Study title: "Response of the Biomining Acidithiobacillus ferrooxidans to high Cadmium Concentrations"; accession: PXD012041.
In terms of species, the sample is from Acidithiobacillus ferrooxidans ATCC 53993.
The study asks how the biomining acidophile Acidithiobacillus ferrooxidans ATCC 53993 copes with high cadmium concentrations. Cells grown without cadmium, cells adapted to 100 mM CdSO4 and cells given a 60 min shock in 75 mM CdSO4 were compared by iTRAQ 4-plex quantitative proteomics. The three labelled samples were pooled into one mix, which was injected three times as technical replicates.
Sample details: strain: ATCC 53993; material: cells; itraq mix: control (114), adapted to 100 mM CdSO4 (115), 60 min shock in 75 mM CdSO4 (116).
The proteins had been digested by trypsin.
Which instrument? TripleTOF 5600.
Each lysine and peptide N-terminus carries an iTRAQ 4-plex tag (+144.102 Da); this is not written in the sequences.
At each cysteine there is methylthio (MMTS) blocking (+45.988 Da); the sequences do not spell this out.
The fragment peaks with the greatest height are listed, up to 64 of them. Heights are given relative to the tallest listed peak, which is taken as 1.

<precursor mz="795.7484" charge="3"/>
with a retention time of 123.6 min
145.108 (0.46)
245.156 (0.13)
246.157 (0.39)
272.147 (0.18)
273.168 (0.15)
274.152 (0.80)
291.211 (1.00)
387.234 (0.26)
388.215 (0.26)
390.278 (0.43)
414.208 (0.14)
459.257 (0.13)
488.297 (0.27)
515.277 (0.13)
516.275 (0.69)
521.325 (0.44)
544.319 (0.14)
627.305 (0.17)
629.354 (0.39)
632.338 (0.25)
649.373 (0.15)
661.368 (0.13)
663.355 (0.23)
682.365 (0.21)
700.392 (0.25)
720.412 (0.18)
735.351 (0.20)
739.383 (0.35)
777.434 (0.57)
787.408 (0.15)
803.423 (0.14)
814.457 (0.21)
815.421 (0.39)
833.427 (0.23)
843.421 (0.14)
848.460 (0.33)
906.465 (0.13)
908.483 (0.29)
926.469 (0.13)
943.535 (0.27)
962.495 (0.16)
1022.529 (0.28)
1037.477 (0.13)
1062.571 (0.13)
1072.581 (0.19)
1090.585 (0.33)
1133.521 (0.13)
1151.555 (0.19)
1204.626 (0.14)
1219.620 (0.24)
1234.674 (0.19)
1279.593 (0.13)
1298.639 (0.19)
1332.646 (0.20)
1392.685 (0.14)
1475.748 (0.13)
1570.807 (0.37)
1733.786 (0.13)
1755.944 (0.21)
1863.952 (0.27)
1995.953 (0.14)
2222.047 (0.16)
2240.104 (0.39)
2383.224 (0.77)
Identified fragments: 291.211 = y1 | 390.278 = y2 | 521.325 = y3 | 649.373 = y4 | 720.412 = y5 | 777.434 = y6 | 908.483 = y7 | 1022.529 = y8 | 1151.555 = y9 | 1298.639 = y10 | 1570.807 = y11 | 843.421 = y12^2 | 274.152 = b1 | 387.234 = b2 | 516.275 = b3 | 629.354 = b4 | 700.392 = b5 | 815.421 = b6 | 544.319 = b7^2 | 1234.674 = b8 | 682.365 = b9^2 | 739.383 = b10^2 | 833.427 = b12^2 | 1995.953 = b15 | 632.338 = y4-NH3 | 926.469 = y14-H2O^2 | 246.157 = a1 | 663.355 = internal KFEN | 145.108 = tag ion
Assignment: EIELADKFENMGAQMVK, probability 99%
PTMs: only the fixed ones | Chemical formula: C96[13C]9H173N24[15N]3O31S2 | Mass error: -8.9 ppm | Share of listed intensity explained: 58% | Backbone bonds with an ion: 16 of 16 | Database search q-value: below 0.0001 | Neutral mass: 2384.223 Da | Residues the ladder does not order: none